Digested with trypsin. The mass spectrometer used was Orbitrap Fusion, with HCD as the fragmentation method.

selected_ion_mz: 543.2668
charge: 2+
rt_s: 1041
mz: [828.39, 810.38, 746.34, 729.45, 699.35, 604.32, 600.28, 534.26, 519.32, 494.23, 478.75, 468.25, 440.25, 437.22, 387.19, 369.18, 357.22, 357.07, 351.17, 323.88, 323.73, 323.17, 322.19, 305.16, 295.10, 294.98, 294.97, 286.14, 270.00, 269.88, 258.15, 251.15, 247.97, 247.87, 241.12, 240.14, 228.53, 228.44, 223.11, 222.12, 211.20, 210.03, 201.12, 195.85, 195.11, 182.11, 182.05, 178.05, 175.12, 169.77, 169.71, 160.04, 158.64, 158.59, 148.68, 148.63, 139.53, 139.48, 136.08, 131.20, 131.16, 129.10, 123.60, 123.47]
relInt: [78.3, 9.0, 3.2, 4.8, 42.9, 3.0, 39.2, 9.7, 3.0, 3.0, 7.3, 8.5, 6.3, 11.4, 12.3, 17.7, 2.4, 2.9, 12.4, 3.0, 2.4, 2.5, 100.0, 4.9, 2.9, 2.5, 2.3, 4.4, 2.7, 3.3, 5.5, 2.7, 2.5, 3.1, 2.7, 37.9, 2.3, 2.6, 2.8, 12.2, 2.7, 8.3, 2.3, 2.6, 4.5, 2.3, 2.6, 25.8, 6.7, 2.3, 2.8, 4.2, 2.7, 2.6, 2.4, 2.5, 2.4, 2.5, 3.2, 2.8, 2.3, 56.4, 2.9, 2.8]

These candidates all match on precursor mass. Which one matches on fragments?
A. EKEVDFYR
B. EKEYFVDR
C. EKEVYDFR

Answer: C
The number of matched b and y ions is 7 for A, 6 for B and 9 for C.

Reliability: 99%
Matched peaks: 175.12 -> y1; 322.19 -> y2; 437.22 -> y3; 600.28 -> y4; 699.35 -> y5; 828.39 -> y6; 478.75 -> y7²⁺; 258.15 -> b2; 387.19 -> b3; 305.16 -> y2-NH3; 810.38 -> y6-H2O; 240.14 -> b2-H2O; 241.12 -> b2-NH3; 369.18 -> b3-H2O; 468.25 -> b4-H2O; 746.34 -> b6-H2O; 534.26 -> prec-H2O²⁺; 357.22 -> int. KEV; 136.08 -> immonium Y